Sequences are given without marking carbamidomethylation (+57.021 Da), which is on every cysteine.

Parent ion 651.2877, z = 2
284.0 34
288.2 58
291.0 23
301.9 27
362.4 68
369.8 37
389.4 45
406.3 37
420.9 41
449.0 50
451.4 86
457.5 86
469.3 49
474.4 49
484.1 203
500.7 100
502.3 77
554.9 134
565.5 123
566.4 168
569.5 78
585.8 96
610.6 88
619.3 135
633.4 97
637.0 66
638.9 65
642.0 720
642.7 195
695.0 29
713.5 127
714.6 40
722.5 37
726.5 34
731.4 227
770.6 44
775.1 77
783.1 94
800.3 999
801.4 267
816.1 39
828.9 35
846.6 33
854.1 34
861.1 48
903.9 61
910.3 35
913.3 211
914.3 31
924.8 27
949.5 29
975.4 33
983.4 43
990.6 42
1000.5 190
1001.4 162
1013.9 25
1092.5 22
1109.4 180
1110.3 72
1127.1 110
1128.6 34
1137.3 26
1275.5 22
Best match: N[+0.9840]GESLSM[+15.9949]DYIR (near certain, 98%)
Modified residues: deamidation on N1 and oxidation on M7
Chemical formula: C53H84N14O22S
Explained intensity: 57%
Backbone bonds with an ion: 8 of 10
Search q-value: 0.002
From protein: Intermembrane lipid transfer protein VPS13A (VPS13A, Q96RL7)
Location: 1911-1921
Protein's organism: Homo sapiens
Order not fixed by the main ion series: N1-G2, I10-R11
Annotation: 284.0 (b3-H2O+); 288.2 (y2+); 389.4 (b4+); 451.4 (y3+); 457.5 (y7++); 484.1 (b5-H2O+); 500.7 (y8++); 502.3 (b5+); 565.5 (y9++); 566.4 (y4+); 642.0 (p-H2O++); 713.5 (y5+); 714.6 (y5+ M+1); 800.3 (y6+); 801.4 (y6+ M+1); 913.3 (y7+); 914.3 (y7+ M+1); 1000.5 (y8+); 1109.4 (b10-H2O+)

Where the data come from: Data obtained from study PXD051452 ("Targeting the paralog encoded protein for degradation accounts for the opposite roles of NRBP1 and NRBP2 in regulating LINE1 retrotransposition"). The sample was prepared from Homo sapiens. Sample conditions: strain: MCF-7; material: cells; extract: immunoprecipitate, in-gel trypsin digest. Proteolysis: trypsin. Low-resolution MS/MS; allow 0.5 m/z on fragment masses.